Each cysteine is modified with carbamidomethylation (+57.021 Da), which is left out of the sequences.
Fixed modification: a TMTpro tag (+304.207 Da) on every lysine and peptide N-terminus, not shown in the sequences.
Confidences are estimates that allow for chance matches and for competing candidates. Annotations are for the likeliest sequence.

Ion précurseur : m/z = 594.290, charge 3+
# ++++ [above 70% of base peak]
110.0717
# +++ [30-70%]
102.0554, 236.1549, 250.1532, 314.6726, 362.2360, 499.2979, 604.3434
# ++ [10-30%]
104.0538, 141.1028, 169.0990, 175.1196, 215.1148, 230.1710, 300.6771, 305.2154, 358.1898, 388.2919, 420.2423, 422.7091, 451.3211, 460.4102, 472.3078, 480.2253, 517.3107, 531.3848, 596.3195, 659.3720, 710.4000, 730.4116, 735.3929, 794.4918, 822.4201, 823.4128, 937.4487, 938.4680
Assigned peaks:
- y1 +R, 175.1196
- y5, 517.3107
- y6 +S, 604.3434
- y7 +M, 735.3929
- y8 +S, 822.4201
- y9 +D, 937.4487
- b1 +G, 362.2360
- b2 +H, 499.2979
- b2^2, 250.1532
- b3^2 +E, 314.6726
- b4^2 +S, 358.1898
- b5^2 +E, 422.7091
- b6^2 +D, 480.2253
- y2-NH3, 215.1148
- Imm-E, 102.0554
- Imm-M, 104.0538
- Imm-H, 110.0717
- intact tag, 305.2154
Proposed peptides:
#1 GHESEDSMSTLAGR (99%)
Chemical formula: C65[13C]7H118N20[15N]2O28S; Calculated mass: 1779.8382 Da; Cleavages seen: 10 of 13; Species: Mus musculus

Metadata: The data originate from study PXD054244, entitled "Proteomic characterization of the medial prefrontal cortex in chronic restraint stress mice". Sample species: Mus musculus. Proteins were cut into peptides with trypsin. Tandem mass spectra were obtained on Orbitrap Fusion Lumos.